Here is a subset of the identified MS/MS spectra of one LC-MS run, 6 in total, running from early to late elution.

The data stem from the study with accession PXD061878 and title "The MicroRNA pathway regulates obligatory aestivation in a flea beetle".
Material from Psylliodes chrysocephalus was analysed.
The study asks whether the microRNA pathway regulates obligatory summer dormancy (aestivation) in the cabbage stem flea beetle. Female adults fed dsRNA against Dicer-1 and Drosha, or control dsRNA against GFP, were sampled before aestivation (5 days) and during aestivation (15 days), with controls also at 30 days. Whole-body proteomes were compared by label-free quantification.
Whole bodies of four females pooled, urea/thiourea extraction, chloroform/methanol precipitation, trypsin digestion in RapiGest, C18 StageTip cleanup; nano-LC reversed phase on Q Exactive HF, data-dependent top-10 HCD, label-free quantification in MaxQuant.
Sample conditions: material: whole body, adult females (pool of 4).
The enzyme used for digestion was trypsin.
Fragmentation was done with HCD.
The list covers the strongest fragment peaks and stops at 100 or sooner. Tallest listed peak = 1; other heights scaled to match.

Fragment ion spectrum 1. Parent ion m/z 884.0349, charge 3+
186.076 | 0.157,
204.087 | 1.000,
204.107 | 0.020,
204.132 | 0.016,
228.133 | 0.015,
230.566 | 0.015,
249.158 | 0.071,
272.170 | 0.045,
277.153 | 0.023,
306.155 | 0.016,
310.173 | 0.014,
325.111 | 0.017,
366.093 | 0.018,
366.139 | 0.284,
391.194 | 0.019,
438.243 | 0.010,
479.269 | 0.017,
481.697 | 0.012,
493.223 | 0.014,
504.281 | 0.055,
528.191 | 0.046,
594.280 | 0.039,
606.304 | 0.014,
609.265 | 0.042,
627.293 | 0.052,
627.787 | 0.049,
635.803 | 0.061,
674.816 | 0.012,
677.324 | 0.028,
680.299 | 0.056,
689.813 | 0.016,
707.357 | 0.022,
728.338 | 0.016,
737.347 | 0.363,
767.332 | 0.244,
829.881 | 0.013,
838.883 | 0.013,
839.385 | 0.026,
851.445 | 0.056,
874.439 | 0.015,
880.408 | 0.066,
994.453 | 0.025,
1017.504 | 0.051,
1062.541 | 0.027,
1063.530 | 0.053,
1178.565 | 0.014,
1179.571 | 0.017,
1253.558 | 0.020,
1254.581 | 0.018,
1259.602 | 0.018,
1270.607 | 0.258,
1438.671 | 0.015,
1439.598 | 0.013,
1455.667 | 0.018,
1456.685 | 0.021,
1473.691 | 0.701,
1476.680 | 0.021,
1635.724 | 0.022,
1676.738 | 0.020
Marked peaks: 186.08 = ox HexNAc-H2O, 204.09 = ox HexNAc, 228.13 = internal-LN, 249.16 = a2, 277.15 = b2, 306.16 = y2, 366.14 = ox HexHexNAc, 391.19 = b3, 504.28 = b4, 528.19 = ox Hex2HexNAc, 609.27 = y5, 635.80 = Y0²⁺, 680.30 = y6, 737.35 = Y1²⁺, 767.33 = y7, 838.88 = Y2²⁺, 839.39 = Y2²⁺ isotope, 880.41 = y8, 994.45 = y9, 1270.61 = Y0, 1473.69 = Y1, 1676.74 = Y2
Leading candidate: YLN[Glycan:HexNAc2Hex6]ISASSEMR via the M+1 peak (90%)

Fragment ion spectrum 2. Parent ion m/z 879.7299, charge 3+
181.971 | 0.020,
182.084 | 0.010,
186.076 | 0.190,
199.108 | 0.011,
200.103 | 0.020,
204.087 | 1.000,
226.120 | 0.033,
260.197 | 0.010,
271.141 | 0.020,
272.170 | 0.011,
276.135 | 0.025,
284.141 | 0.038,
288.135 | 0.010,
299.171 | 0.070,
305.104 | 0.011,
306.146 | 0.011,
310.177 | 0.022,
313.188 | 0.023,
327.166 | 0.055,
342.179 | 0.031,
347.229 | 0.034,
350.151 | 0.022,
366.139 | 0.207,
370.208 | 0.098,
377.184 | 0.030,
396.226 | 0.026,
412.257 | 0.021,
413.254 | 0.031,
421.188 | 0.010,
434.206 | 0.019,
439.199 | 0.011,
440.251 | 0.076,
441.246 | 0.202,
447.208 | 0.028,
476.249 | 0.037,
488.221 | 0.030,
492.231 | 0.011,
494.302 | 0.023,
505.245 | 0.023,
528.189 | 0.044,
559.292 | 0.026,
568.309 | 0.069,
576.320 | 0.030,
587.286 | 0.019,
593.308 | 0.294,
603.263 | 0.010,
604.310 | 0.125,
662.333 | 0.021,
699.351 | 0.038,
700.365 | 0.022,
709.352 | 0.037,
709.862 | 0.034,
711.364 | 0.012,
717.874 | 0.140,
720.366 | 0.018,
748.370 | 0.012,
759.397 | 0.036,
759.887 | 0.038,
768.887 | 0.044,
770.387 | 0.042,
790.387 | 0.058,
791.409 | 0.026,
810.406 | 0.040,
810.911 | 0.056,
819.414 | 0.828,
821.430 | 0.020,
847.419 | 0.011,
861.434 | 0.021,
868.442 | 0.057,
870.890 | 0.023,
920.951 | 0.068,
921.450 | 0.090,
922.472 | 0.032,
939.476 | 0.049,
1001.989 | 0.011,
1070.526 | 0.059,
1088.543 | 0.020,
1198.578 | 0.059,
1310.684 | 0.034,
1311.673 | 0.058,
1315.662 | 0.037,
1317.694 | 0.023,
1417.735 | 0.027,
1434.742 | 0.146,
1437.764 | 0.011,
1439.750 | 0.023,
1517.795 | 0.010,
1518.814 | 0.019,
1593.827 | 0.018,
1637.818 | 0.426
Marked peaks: 186.08 = ox HexNAc-H2O, 199.11 = b2, 204.09 = ox HexNAc, 226.12 = internal-PQ, 260.20 = y2, 299.17 = a3, 327.17 = b3, 347.23 = y3, 366.14 = ox HexHexNAc, 370.21 = internal-QLQ, 412.26 = a4, 440.25 = b4, 494.30 = y4, 528.19 = ox Hex2HexNAc, 568.31 = b5, 699.35 = b6, 717.87 = Y0²⁺, 770.39 = b7, 819.41 = Y1²⁺, 920.95 = Y2²⁺, 921.45 = Y2²⁺ isotope, 1001.99 = Y3²⁺, 1434.74 = Y0, 1637.82 = Y1
Leading candidate: TPQLQMAGNFSIK plus an N-glycan near 1200 Da; its composition is open, taking the precursor as the M+2 isotope peak (90%)

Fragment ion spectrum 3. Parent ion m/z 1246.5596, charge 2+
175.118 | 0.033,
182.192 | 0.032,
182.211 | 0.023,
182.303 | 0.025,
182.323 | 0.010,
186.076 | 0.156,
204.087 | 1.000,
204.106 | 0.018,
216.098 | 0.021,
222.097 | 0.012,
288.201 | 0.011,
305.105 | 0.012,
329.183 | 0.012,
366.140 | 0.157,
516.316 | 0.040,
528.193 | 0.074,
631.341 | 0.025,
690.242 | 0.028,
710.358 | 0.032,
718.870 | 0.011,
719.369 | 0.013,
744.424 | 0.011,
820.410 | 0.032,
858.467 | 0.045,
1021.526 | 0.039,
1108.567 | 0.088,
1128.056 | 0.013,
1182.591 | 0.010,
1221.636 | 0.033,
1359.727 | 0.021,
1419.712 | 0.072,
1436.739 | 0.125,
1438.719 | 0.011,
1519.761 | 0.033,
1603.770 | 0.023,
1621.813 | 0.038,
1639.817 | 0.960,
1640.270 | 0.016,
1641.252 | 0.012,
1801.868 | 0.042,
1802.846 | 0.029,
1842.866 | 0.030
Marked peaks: 175.12 = y1, 186.08 = ox HexNAc-H2O, 204.09 = ox HexNAc, 216.10 = b2, 288.20 = y2, 329.18 = b3, 366.14 = ox HexHexNAc, 516.32 = y4, 528.19 = ox Hex2HexNAc, 631.34 = y5, 718.87 = Y0²⁺, 719.37 = Y0²⁺ isotope, 744.42 = y6, 820.41 = Y1²⁺, 858.47 = y7, 1021.53 = y8, 1108.57 = y9, 1221.64 = y10, 1436.74 = Y0, 1639.82 = Y1, 1842.87 = Y2
Leading candidate: TN[Glycan:HexNAc2Hex4]ISYNLDEVIR via the M+1 peak (90%)

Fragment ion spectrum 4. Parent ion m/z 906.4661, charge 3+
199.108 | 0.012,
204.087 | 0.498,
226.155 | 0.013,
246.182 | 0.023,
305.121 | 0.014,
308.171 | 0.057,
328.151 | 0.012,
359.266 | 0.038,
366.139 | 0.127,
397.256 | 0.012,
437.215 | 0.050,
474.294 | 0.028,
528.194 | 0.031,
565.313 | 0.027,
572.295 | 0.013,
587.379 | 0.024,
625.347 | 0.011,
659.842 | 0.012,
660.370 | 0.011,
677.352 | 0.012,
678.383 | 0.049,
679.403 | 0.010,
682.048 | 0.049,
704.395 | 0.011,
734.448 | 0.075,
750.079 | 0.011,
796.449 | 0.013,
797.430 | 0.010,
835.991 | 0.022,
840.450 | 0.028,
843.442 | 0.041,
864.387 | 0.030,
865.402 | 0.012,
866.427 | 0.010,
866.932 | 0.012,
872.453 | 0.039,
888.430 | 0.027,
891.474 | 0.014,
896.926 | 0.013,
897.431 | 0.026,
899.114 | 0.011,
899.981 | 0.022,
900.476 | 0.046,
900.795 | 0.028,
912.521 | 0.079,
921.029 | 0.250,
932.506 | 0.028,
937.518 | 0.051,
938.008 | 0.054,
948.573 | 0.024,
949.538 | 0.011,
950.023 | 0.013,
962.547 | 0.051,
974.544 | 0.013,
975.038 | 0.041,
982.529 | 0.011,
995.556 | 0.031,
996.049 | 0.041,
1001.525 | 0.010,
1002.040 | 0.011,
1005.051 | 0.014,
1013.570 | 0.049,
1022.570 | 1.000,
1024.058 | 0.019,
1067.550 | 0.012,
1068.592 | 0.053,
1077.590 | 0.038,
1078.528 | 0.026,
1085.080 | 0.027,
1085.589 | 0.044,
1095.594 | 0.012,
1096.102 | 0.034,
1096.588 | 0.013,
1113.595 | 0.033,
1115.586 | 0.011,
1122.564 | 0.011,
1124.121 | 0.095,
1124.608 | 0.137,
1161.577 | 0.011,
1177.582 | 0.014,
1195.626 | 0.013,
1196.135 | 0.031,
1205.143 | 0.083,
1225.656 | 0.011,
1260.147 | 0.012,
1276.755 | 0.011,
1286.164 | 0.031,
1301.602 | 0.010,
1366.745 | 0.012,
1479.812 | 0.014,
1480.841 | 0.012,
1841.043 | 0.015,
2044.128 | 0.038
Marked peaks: 204.09 = ox HexNAc, 246.18 = y2, 308.17 = b3, 359.27 = y3, 366.14 = ox HexHexNAc, 437.22 = b4, 474.29 = y4, 528.19 = ox Hex2HexNAc, 565.31 = b5, 587.38 = y5, 682.05 = Y1³⁺, 734.45 = y6, 921.03 = Y0²⁺, 948.57 = y8, 1022.57 = Y1²⁺, 1095.59 = Y1+Fuc²⁺, 1124.12 = Y2²⁺, 1205.14 = Y3²⁺, 1276.76 = y11, 1286.16 = Y4²⁺, 1841.04 = Y0, 2044.13 = Y1
Leading candidate: AVHEKLNTTIFLDLVK plus an N-glycan near 876 Da; its composition is open (90%)

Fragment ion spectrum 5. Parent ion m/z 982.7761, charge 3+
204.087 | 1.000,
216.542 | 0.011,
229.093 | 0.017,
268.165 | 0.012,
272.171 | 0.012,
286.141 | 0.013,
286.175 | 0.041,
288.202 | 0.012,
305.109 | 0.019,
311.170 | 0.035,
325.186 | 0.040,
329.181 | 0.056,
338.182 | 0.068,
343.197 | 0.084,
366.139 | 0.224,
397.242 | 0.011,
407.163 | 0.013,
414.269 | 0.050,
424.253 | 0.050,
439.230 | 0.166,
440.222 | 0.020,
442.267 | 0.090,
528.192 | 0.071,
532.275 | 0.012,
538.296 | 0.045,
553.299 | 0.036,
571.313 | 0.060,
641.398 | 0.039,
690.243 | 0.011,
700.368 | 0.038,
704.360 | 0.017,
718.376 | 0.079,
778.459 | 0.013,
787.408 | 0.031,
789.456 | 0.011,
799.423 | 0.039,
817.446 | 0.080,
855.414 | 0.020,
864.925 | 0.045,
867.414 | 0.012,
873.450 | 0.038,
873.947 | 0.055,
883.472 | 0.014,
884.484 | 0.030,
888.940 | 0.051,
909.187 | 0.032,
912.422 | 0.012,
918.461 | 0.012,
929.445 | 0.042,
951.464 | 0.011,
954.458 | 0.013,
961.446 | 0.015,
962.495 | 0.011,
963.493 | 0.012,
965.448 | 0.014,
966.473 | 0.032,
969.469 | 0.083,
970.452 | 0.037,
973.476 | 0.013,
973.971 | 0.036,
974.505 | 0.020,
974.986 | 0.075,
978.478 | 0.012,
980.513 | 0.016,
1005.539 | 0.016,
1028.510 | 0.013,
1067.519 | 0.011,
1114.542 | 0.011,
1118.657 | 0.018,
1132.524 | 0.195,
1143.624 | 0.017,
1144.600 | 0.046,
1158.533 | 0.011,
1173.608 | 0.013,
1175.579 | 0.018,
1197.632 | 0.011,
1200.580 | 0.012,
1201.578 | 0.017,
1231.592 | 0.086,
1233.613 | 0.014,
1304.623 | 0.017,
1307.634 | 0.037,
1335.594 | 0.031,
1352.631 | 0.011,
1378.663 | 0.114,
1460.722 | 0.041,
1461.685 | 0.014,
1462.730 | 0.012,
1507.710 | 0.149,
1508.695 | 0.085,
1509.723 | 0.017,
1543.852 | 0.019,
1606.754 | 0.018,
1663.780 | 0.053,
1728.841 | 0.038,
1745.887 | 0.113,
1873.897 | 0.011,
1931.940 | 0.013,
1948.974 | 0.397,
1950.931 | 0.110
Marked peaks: 204.09 = ox HexNAc, 229.09 = internal-NN, 268.17 = b3-H2O, 286.14 = internal-GVE, 286.18 = b3, 325.19 = b4-H2O, 338.18 = y2, 343.20 = b4, 366.14 = ox HexHexNAc, 414.27 = a5, 424.25 = b5-H2O, 439.23 = y3, 442.27 = b5, 528.19 = ox Hex2HexNAc, 538.30 = y4, 553.30 = b6-H2O, 571.31 = b6, 700.37 = b7-H2O, 718.38 = b7, 787.41 = y13²⁺, 799.42 = b8-H2O, 817.45 = b8, 873.45 = Y0²⁺, 873.95 = Y0²⁺ isotope, 912.42 = y7-NH3, 929.45 = y7, 962.50 = b9-H2O, 963.49 = b9-H2O isotope, 974.99 = Y1²⁺, 980.51 = b9, 1028.51 = y8, 1175.58 = y9, 1304.62 = y10, 1460.72 = y12, 1745.89 = Y0, 1948.97 = Y1
Leading candidate: TAIGVEFVYNNVTYR plus an N-glycan near 1200 Da; its composition is open (90%)

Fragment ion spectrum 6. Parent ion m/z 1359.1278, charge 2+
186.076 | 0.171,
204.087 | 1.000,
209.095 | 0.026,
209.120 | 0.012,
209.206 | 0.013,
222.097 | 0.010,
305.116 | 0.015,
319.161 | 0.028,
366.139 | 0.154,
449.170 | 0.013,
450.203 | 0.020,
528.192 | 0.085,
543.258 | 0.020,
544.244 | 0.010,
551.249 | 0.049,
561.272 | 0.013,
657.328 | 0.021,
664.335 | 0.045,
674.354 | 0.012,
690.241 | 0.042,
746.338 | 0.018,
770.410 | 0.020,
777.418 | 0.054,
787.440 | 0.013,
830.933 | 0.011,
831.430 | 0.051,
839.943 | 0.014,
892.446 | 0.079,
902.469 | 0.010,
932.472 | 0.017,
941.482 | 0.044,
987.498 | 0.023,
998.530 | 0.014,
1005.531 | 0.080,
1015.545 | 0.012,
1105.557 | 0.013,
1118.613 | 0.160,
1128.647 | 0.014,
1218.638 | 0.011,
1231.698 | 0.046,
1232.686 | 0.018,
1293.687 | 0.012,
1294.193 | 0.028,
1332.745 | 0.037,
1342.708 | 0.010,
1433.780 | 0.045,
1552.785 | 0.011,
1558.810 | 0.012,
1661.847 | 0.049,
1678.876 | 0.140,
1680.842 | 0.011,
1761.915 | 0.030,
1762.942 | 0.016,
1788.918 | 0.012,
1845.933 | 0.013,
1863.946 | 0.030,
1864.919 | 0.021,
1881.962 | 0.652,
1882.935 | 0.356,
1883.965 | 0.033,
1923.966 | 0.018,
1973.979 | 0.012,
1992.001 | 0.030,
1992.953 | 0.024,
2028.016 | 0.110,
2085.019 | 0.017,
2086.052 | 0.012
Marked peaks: 186.08 = ox HexNAc-H2O, 204.09 = ox HexNAc, 319.16 = y3, 366.14 = ox HexHexNAc, 450.20 = y4, 528.19 = ox Hex2HexNAc, 543.26 = b5-H2O, 544.24 = b5-NH3, 551.25 = y5, 561.27 = b5, 657.33 = b6-NH3, 664.34 = y6, 674.35 = b6, 770.41 = b7-NH3, 777.42 = y7, 787.44 = b7, 839.94 = Y0²⁺, 892.45 = y8, 902.47 = b8, 941.48 = Y1²⁺, 998.53 = b9-NH3, 1005.53 = y9, 1015.55 = b9, 1118.61 = y10, 1231.70 = y11, 1332.75 = y12, 1342.71 = b12-H2O, 1678.88 = Y0, 1881.96 = Y1, 2028.02 = Y1+Fuc, 2085.02 = Y2
Leading candidate: MN[Glycan:HexNAc2Hex3Fuc1]TTILLDIITMGDK (90%)